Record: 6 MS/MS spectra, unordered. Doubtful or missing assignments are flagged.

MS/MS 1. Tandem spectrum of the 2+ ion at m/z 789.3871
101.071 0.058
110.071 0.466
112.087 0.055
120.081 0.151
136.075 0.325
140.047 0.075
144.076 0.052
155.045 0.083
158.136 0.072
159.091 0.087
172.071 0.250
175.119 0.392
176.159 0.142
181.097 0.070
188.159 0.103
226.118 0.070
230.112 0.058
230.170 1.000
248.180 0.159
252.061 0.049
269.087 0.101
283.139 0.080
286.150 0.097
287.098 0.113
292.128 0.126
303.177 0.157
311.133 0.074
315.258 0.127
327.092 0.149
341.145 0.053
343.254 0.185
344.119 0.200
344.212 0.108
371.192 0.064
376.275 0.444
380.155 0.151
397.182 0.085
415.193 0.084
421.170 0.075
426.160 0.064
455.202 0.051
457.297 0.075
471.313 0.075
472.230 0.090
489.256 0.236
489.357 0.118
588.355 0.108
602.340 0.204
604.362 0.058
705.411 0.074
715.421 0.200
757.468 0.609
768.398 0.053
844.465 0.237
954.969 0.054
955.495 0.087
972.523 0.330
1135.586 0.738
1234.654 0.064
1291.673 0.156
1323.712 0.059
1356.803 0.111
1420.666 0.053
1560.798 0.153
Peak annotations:
mz,ion
101.071,immonium Q
112.087,immonium R-NH3
136.075,immonium Y
144.076,a2
155.045,b2-NH3
159.091,immonium W
172.071,b2
175.119,y1
269.087,b3-H2O
286.150,y2-NH3
287.098,b3
292.128,YQ internal
303.177,y2
327.092,b4-NH3
344.119,b4
371.192,QEL internal
421.170,YQE internal
426.160,b5-NH3
472.230,y3-NH3
489.256,y3
602.340,y4
715.421,y5
844.465,y6
955.495,y7-NH3
972.523,y7
1135.586,y8
1234.654,y9
1291.673,y10
Candidate sequences:
1) NGDGVYQELLWQR | very high
Precursor mass error: -2.4 ppm; Share of listed intensity explained: 47%; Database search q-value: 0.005; Protein match: MAM domain-containing protein (NEMVEDRAFT_v1g199073, A7RM00); Taxon: Nematostella vectensis

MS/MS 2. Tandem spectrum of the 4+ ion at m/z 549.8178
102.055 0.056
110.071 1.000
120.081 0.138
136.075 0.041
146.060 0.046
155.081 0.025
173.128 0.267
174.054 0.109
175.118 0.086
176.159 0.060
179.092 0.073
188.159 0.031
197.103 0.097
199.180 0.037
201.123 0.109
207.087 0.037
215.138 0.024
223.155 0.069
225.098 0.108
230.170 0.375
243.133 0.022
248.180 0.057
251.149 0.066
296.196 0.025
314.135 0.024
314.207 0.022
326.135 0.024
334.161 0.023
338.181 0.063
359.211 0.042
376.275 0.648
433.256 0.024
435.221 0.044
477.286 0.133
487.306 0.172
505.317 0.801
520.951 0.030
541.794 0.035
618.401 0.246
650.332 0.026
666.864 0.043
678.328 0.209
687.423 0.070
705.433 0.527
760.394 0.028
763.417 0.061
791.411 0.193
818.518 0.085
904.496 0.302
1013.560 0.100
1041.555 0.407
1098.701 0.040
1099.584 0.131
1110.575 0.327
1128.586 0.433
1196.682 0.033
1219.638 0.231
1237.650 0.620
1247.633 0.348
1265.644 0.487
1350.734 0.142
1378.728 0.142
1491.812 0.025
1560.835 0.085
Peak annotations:
mz,ion
102.055,immonium E
110.071,immonium H
173.128,LS-CO internal
197.103,HS-CO internal
201.123,LS internal
207.087,HS-H2O internal
215.138,LE-CO internal
223.155,LH-CO internal
225.098,HS internal
230.170,tag ion
243.133,LE internal
251.149,LH internal
296.196,ILS-H2O internal
314.207,ILS internal
338.181,LHS internal
359.211,b1
376.275,y1
487.306,y2-H2O
505.317,y2
618.401,y3
650.332,a3
678.328,b3
687.423,y4-H2O
705.433,y4
763.417,a4
791.411,b4
818.518,y5
904.496,b5
1013.560,a6
1041.555,b6
1110.575,b7-H2O
1128.586,b7
1237.650,a8
1247.633,b8-H2O
1265.644,b8
1350.734,a9
1378.728,b9
1491.812,b10
1560.835,b11-H2O
Candidate sequences:
1) [TMT6plex]-ETW[Dioxidation]ILHSHILSLEK[TMT6plex] | high
Precursor mass error: +3.0 ppm; Share of listed intensity explained: 85%; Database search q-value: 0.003; Protein match: phosphatidylinositol-3,5-bisphosphate 3-phosphatase (NEMVEDRAFT_v1g235730, A7SNP0); Taxon: Nematostella vectensis

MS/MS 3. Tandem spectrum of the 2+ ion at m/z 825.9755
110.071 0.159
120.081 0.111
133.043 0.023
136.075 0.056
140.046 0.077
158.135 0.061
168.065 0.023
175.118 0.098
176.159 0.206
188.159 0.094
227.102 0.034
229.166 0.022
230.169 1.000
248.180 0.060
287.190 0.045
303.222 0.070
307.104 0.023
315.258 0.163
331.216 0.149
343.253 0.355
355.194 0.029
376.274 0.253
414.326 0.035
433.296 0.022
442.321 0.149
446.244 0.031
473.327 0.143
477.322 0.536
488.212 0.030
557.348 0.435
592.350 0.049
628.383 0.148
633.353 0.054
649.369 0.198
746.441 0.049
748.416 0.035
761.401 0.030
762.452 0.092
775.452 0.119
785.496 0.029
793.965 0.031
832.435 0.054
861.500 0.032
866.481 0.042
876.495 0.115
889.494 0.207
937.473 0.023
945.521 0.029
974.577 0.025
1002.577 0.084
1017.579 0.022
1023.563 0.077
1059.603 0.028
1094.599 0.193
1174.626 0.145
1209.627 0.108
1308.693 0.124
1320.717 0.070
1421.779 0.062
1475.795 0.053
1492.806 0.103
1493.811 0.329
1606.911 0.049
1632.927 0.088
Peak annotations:
mz,ion
120.081,immonium F
230.169,tag ion
315.258,a1
343.253,b1
376.274,y1
414.326,a2
442.321,b2
477.322,y2
557.348,b3
592.350,y3
628.383,b4
649.369,y4
762.452,y5
775.452,b5
861.500,a6
876.495,y6
889.494,b6
974.577,a7
1002.577,b7
1023.563,y7
1059.603,b8
1094.599,y8
1174.626,b9
1209.627,y9
1308.693,y10
Candidate sequences:
1) [TMT6plex]-LVDAFNIGDTK[TMT6plex] | very high
Precursor mass error: -1.8 ppm; Share of listed intensity explained: 65%; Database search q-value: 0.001; Peptide ends: one end was not made by the enzyme

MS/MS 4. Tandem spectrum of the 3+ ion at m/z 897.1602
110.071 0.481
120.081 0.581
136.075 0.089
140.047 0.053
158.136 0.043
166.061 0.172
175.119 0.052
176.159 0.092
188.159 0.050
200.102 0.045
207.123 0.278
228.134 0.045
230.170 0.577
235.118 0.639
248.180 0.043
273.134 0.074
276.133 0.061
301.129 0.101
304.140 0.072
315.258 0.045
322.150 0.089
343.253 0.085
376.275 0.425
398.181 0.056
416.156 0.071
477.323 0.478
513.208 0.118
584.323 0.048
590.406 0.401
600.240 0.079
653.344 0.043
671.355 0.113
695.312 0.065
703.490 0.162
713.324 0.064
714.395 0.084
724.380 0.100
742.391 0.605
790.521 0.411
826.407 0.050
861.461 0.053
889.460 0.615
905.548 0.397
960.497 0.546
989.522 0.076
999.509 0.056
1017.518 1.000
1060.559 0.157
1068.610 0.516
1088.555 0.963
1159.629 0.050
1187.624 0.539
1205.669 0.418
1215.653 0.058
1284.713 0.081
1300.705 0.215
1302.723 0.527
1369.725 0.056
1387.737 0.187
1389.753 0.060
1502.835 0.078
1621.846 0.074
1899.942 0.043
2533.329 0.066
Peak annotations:
mz,ion
110.071,immonium H
120.081,immonium F
136.075,immonium Y
200.102,AGA internal
207.123,PH-CO internal
228.134,GAV internal
230.170,tag ion
235.118,PH internal
273.134,HY-CO internal
276.133,FAG internal
301.129,HY internal
304.140,SPH-H2O internal
315.258,a1
322.150,SPH internal
343.253,b1
376.275,y1
398.181,PHY internal
416.156,HYD internal
477.323,y2
513.208,PHYD internal
584.323,b4
590.406,y3
600.240,PHYDS internal
653.344,b5-H2O
671.355,b5
703.490,y4
713.324,PHYDSL internal
714.395,a6
724.380,b6-H2O
742.391,b6
790.521,y5
861.461,a7
889.460,b7
905.548,y6
960.497,b8
989.522,a9
999.509,b9-H2O
1017.518,b9
1060.559,a10
1068.610,y7
1088.555,b10
1159.629,a11
1187.624,b11
1205.669,y8
1284.713,y9-H2O
1300.705,b12
1302.723,y9
1369.725,b13-H2O
1387.737,b13
1389.753,y10
1502.835,y11
1621.846,b15
1899.942,b17
Candidate sequences:
1) [TMT6plex]-LD[Dehydrated]GSSAFAGAVISPHYDSLLTK[TMT6plex] | moderate
2) [TMT6plex]-LDGS[Dehydrated]SAFAGAVISPHYDSLLTK[TMT6plex] | very low
The site of the modification is ambiguous.

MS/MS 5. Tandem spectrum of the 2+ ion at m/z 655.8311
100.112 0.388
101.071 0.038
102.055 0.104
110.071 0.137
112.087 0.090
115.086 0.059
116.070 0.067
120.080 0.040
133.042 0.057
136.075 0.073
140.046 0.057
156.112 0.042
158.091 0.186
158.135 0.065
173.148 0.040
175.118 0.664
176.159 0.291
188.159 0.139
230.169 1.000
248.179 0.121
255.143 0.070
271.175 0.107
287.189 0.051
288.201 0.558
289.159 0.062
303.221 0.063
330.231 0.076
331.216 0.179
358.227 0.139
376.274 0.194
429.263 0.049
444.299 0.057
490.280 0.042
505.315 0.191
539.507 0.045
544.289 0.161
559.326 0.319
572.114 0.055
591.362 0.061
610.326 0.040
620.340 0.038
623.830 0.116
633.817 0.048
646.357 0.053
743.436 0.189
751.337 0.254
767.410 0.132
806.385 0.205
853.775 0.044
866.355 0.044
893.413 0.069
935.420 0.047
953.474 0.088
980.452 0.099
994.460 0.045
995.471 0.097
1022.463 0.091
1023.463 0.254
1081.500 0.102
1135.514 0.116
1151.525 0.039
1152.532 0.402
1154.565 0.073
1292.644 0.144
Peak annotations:
mz,ion
102.055,immonium E
112.087,immonium R-NH3
133.042,immonium C(cam)
158.091,y1-NH3
175.118,y1
230.169,tag ion
271.175,y2-NH3
288.201,y2
303.221,a1
331.216,b1
444.299,b2
559.326,b3
646.357,b4
751.337,y6
806.385,b5
866.355,y7
893.413,b6
994.460,a7
995.471,a7 isotope
1022.463,b7
1023.463,b7 isotope
Candidate sequences:
1) [TMT6plex]-TLDSC[Carbamidomethyl]SELR as its M+1 isotope | high
Share of listed intensity explained: 50%; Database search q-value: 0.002; Protein match: Serine/threonine-protein kinase TOR (NEMVEDRAFT_v1g162805, A7RU99); Taxon: Nematostella vectensis

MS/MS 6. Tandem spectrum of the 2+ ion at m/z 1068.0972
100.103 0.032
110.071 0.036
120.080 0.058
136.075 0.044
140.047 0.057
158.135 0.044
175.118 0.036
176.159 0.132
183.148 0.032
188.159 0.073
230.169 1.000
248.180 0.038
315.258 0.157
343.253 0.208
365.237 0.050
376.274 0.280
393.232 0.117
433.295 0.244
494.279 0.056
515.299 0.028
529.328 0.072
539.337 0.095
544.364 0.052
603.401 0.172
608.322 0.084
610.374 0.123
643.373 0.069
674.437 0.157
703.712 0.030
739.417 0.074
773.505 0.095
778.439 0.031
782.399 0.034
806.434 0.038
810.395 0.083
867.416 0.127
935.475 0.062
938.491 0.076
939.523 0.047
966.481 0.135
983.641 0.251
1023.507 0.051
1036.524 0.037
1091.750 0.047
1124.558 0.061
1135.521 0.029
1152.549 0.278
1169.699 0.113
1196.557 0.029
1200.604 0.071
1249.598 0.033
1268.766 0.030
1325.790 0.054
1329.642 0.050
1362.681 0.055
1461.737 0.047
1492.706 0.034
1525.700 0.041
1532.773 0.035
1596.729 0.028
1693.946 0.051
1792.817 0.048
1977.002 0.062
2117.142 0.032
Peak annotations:
mz,ion
136.075,immonium Y
230.169,tag ion
365.237,a1
376.274,y1
393.232,b1
433.295,y2
494.279,b2
603.401,y4
608.322,b3
674.437,y5
773.505,y6
782.399,a4
810.395,b4
867.416,b5
938.491,a6
966.481,b6
983.641,y8
1023.507,b7
1124.558,a8
1135.521,b8-NH3
1152.549,b8
1169.699,y10
1249.598,b9
1268.766,y11
1325.790,y12
1362.681,b10
Candidate sequences:
1) [TMT6plex]-YTNW[Oxidation]GVGEPIVAGIGK[TMT6plex] | high
Precursor mass error: -1.4 ppm; Share of listed intensity explained: 62%; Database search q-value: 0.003; Protein match: C-type lectin domain-containing protein (NEMVEDRAFT_v1g66344, A7RGE2); Taxon: Nematostella vectensis

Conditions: The material is from Nematostella vectensis. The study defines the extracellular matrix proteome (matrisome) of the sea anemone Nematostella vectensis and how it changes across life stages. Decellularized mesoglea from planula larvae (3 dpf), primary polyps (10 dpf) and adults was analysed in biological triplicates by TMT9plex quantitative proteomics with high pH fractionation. The digesting enzyme was trypsin. Run on Q Exactive.